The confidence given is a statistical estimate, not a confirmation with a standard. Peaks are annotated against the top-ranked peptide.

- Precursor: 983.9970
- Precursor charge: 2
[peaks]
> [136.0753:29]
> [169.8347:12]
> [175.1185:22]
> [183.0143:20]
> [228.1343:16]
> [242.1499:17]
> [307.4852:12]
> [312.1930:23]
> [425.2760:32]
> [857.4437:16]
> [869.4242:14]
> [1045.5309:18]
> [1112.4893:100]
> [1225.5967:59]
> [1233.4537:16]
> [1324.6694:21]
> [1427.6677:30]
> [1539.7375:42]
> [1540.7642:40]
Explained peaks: 869.4242 -> y8; 1225.5967 -> y12; 1324.6694 -> y13; 1539.7375 -> y16; 228.1343 -> int GAV; 242.1499 -> int IQ
Proposed sequence: VSIQSGAVIGGEGFGFANEK (0.90)
Modifications: none
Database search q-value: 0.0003
From protein: UDP-3-O-acylglucosamine N-acyltransferase (lpxD, Q9HXY6)
Position in protein: 173-192
Protein's organism: Pseudomonas aeruginosa
Observed mass: 1965.979 Da
Order taken from the database: V1-Q4, S5-A7, I9-E12, G13-K20

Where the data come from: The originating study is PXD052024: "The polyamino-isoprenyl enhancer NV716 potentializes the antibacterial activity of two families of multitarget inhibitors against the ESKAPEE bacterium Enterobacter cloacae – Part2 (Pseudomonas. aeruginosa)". Sample from Pseudomonas aeruginosa BWHPSA046. The sample: strain: PAO1; material: total cell lysate; extract: streptavidin enrichment of desthiobiotin-clicked proteins. The enzyme used for digestion was trypsin. Data acquired on Q Exactive Plus. The peak lists were processed by MaxQuant, which moves fragments of known charge to their 1+ m/z.